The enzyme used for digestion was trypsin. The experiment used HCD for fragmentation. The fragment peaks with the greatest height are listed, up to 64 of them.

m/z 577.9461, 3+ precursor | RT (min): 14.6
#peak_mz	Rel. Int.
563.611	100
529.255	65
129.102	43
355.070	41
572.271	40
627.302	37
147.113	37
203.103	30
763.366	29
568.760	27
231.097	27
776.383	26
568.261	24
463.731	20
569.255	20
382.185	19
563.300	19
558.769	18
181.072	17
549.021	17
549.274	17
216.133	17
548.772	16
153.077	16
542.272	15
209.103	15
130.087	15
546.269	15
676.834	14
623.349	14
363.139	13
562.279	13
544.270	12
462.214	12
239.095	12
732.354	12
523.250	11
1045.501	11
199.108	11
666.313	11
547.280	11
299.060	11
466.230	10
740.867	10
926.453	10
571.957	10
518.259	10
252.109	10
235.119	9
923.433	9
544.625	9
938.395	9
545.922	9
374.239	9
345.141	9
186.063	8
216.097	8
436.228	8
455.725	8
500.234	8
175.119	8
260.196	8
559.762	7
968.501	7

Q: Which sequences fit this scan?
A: [Carbamyl]-HAQVHAGGPAPHPC[Carbamidomethyl]PR 0.99

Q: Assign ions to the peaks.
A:
mz,ion
153.077,a1
175.119,y1
181.072,b1
252.109,b2
363.139,b3-NH3
382.185,y6(2+)
436.228,int. AQVH
462.214,b4-NH3
466.230,y8(2+)
523.250,y10(2+)
529.255,y4
558.769,y11(2+)
572.271,parent-NH3(3+)
627.302,y12(2+)
666.313,y5
676.834,y13(2+)
732.354,y14-NH3(2+)
740.867,y14(2+)
763.366,y6
776.383,y15(2+)
1045.501,y10

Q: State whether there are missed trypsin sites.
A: Missed sites: 0.

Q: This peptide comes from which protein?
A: Zinc finger protein 579 (ZNF579, Q8NAF0), residues 430 to 445.

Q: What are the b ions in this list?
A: b1 and b2.

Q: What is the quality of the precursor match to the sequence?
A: The mass error is -0.4 ppm, as the calculated m/z is 577.9463.